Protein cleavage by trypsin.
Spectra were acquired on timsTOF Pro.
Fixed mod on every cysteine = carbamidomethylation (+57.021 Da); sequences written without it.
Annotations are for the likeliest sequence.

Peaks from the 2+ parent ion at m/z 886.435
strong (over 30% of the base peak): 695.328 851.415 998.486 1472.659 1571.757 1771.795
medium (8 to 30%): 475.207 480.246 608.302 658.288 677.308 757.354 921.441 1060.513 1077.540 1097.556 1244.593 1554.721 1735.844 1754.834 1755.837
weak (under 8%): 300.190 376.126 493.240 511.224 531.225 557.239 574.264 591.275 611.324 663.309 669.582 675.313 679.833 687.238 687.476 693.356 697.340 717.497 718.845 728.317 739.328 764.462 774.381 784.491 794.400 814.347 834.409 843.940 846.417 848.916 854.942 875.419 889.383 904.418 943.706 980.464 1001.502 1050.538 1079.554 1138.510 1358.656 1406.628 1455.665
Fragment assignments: 480.246 = y4 | 608.302 = y5 +Q | 695.328 = y6 +S | 794.400 = y7 +V | 851.415 = y8 +G | 998.486 = y9 +F | 1097.556 = y10 +V | 1244.593 = y11 +M(ox) | 1358.656 = y12 +N | 679.833 = y12++ | 1472.659 = y13 +N | 1571.757 = y14 +V | 300.190 = b3 +SLV | 675.313 = b6 +NNM(ox) | 774.381 = b7 +V | 921.441 = b8 +F | 1077.540 = b10 +GV | 591.275 = y5-NH3 | 834.409 = y8-NH3 | 1079.554 = y10-H2O | 1455.665 = y13-NH3 | 1554.721 = y14-NH3 | 658.288 = b6-NH3 | 757.354 = b7-NH3 | 904.418 = b8-NH3 | 1060.513 = b10-NH3 | 376.126 = internal NNM(ox)
Leading candidate: SLVNNM(ox)VFGVSQGFEK - very strong, 99%
Modifications: oxidation on M6 | Intensity explained: 56% | Bonds covered: 11 of 15 | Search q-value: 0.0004